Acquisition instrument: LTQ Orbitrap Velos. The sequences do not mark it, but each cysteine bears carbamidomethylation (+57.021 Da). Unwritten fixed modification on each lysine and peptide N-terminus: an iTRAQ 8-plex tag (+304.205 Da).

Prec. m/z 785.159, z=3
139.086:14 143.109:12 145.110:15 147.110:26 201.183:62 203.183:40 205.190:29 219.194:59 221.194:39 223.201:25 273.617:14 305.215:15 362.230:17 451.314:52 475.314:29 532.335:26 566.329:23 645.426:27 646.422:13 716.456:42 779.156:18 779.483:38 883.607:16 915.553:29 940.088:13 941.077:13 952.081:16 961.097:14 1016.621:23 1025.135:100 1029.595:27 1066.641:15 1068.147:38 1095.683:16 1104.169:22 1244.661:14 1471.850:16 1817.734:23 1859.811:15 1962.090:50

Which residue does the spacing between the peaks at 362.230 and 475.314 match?
It works out to 113.084, which fits leucine or isoleucine (L/I) (residue mass 113.084).

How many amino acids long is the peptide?
Residues: 14.

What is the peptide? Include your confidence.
{"GLGLAAQNTNLLKK": "99%"}

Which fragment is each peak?
tag ion 305.215; b1+ 362.230; y1+ 451.314; b2+ 475.314; b3+ 532.335; b4+ 645.426; b4+ M+1 646.422; b5+ 716.456; precursor-H2O+++ 779.156; precursor-NH3+++ 779.483; y2+ 883.607; b7+ 915.553; y12++ 940.088; b13++ 952.081; b8+ 1029.595; b10+ 1244.661

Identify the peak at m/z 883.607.
Ion: y2+. m/z: 883.607. Corresponds to the last 2 residues (KK), charge 1+.

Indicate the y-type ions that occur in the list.
y1, y2 and y12.

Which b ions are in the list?
b1, b2, b3, b4, b5, b7, b8, b10 and b13.